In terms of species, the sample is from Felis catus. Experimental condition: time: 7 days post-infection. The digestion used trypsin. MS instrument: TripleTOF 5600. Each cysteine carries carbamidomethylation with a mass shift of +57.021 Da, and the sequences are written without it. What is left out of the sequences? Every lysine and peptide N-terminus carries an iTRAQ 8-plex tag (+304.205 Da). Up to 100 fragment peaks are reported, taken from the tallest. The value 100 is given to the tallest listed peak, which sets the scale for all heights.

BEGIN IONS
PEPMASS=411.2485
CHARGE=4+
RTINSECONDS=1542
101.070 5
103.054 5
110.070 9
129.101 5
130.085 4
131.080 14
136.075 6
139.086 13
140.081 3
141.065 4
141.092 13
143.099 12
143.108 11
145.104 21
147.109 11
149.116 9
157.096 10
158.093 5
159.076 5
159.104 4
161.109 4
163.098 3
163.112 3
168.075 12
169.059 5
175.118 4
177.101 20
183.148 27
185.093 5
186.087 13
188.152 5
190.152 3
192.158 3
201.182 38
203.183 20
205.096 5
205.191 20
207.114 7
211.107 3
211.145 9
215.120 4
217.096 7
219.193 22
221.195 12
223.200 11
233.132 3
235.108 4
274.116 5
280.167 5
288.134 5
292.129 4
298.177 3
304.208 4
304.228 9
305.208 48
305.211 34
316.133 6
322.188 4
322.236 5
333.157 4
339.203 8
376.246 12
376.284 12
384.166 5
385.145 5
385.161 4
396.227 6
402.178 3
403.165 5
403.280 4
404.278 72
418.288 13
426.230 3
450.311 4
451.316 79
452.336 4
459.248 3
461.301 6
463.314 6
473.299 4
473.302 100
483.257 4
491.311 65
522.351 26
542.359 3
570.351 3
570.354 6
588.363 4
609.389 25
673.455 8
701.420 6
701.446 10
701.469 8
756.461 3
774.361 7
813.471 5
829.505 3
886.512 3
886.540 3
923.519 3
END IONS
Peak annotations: 451.316 [y(1)]; 522.351 [y(2)]; 609.389 [y(3)]; 756.461 [y(4)]; 813.471 [y(5)]; 404.278 [b(1)]; 491.311 [b(2)]; 588.363 [b(3)]; 701.446 [b(4)]; 829.505 [b(5)]; 923.519 [y(6)-H2O]; 473.302 [b(2)-H2O]; 570.354 [b(3)-H2O]; 376.284 [a(1)]; 463.314 [a(2)]; 673.455 [a(4)]; 274.116 [internal GFS-H2O]; 280.167 [internal SPI-H2O]; 292.129 [internal GFS]; 298.177 [internal SPI]; 339.203 [internal PIQ]; 426.230 [internal SPIQ]; 101.070 [imm(Q)]; 305.211 [tag ion]
Best hit: VSPIQGFSAK
Confidence: very high
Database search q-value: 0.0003; Protein: Cytochrome c oxidase subunit 4 (COX4I1, A0ABI7WGZ5); Location: 159-168; Protein's organism: Felis catus